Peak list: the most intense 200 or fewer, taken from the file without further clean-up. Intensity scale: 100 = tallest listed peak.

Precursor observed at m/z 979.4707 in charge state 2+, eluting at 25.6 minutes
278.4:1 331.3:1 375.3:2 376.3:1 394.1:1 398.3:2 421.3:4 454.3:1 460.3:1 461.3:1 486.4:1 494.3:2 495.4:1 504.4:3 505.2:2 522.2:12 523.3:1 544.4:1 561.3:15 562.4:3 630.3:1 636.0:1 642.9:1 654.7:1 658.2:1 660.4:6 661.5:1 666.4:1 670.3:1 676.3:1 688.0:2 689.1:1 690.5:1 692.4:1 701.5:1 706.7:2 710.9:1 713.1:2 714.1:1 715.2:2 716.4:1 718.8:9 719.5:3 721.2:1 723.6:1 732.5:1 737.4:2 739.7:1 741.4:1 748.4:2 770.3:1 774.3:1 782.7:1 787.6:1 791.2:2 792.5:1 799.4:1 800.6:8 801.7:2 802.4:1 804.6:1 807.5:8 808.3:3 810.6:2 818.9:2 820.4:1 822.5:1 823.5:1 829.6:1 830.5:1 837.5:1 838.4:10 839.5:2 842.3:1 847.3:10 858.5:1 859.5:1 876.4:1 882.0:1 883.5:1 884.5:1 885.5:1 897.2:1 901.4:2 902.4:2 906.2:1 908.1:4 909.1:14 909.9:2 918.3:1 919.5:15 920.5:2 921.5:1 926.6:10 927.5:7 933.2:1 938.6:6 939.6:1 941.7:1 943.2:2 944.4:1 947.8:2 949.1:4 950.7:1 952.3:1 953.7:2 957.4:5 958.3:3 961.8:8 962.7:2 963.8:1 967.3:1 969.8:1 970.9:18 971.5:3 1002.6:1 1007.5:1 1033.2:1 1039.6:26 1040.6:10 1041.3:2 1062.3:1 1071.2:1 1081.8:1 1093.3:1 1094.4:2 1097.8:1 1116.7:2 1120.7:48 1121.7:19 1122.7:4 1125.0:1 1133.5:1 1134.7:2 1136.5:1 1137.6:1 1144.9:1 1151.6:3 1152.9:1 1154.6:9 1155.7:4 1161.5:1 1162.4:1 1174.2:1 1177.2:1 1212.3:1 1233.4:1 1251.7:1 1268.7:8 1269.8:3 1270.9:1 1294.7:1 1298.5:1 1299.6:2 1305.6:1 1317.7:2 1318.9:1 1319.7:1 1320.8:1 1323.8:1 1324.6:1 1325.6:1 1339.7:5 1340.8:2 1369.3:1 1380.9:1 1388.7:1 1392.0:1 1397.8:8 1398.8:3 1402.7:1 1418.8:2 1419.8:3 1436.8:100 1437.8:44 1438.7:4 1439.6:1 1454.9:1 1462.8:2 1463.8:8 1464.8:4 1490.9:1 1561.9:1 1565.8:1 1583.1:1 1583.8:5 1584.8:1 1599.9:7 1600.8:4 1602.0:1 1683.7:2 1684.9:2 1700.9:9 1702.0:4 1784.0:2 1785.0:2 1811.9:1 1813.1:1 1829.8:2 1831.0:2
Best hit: KETYPANDTMFVGETVR
Estimated confidence: almost certain
Modified residues: none | Molecular formula: C85H132N22O29S | Monoisotopic mass: 1956.9251 Da | Cleavages seen: 13 of 16 | Precursor neutral mass: 1956.927 Da
Peak labels:
* 561.3 = y5
* 660.4 = y6 +V
* 807.5 = y7 +F
* 938.6 = y8 +M
* 1039.6 = y9 +T
* 1154.6 = y10 +D
* 1268.7 = y11 +N
* 1339.7 = y12 +A
* 1436.8 = y13 +P
* 1599.9 = y14 +Y
* 800.6 = y14++
* 1700.9 = y15 +T
* 1829.8 = y16 +E
* 522.2 = b4
* 919.5 = b8
* 1151.6 = b10 +TM
* 1397.8 = b12 +FV
* 1583.8 = b14 +GE
* 1418.8 = y13-H2O
* 1419.8 = y13-NH3
* 494.3 = a4
* 718.8 = y13++ or b13-H2O++
* 970.9 = precursor-H2O++
* 523.3 = b4 isotope
* 562.4 = y5 isotope
* 661.5 = y6 isotope
* 808.3 = y7 isotope
* 939.6 = y8 isotope
* 1040.6 = y9 isotope
* 1155.7 = y10 isotope
* 1269.8 = y11 isotope
* 1340.8 = y12 isotope
* 1398.8 = b12 isotope
* 1437.8 = y13 isotope
* 1584.8 = b14 isotope
* 1600.8 = y14 isotope
* 1702.0 = y15 isotope

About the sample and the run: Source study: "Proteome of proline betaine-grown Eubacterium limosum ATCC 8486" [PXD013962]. Sample: Eubacterium limosum. Conditions of this sample: strain: ATCC 8486; material: cells; medium: defined medium with 50 mM proline betaine; treatment: growth substrate proline betaine. Cleaved with trypsin. Instrument | Orbitrap Fusion. Fragments were measured at unit resolution, so match them within 0.5 m/z.